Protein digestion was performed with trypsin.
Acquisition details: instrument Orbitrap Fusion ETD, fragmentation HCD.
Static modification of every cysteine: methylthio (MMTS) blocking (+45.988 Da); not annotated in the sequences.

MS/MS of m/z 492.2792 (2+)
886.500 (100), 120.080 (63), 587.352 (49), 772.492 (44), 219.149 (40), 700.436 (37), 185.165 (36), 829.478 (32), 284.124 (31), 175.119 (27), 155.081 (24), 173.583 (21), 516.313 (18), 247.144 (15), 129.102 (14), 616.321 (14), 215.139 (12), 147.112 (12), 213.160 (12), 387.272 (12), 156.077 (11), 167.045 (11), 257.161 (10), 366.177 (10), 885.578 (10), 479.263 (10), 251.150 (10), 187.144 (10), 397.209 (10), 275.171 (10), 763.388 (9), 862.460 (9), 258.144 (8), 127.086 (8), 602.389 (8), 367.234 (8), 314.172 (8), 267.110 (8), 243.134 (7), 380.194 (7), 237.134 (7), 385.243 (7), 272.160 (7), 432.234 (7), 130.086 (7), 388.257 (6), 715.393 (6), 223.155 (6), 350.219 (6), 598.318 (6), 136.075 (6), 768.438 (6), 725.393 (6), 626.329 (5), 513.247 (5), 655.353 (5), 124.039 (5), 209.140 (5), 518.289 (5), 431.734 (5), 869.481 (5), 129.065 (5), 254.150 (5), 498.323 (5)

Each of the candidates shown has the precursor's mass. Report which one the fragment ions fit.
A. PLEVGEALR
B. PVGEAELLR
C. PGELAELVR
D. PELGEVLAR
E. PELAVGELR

It's C: PGELAELVR. b and y ions with a match: 2 for A, 3 for B, 10 for C, 4 for D and 2 for E.

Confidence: 99%
Peaks accounted for:
886.500 → y8
587.352 → y5
700.436 → y6
829.478 → y7
284.124 → b3
175.119 → y1
155.081 → b2
516.313 → y4
387.272 → y3
257.161 → y2-NH3
397.209 → b4
127.086 → a2
314.172 → int. ELA
869.481 → y8-NH3